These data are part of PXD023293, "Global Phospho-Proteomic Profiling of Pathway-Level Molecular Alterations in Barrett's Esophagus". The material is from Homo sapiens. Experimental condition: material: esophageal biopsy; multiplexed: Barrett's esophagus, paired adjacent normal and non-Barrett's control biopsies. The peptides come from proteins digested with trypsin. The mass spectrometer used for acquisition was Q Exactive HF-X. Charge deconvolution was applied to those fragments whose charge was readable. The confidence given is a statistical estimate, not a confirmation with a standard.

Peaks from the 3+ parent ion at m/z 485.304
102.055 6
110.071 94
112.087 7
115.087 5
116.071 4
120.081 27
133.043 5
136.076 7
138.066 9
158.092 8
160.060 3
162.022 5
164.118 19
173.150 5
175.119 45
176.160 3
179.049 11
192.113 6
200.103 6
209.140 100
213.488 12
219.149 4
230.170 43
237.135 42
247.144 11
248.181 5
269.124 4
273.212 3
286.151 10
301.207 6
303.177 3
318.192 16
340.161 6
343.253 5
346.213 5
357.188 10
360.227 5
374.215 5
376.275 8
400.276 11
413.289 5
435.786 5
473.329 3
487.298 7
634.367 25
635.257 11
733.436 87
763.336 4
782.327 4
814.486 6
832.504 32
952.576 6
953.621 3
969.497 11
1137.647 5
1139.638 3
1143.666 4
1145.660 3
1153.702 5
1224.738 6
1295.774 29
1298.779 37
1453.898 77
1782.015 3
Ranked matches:
#1 (tmt)-AAEYGK(tmt)K(tmt) | 85%
Modifications: a TMT 6/10/11-plex tag on the N-terminus, a TMT 6/10/11-plex tag on K6 and a TMT 6/10/11-plex tag on K7
Elemental formula: C58[13C]12H115N12[15N]3O17
Intensity explained: 16%
Species: Homo sapiens
Measured neutral mass: 1452.890 Da
Order not shown by the fragments: A2-E3, Y4-K6
Annotated peaks:
m/z 102.06: imm E
m/z 136.08: imm Y
m/z 230.17: cleaved tag
m/z 273.21: a1
m/z 301.21: b1
m/z 376.28: y1
m/z 953.62: y4
m/z 1153.70: y6
m/z 1453.90: precursor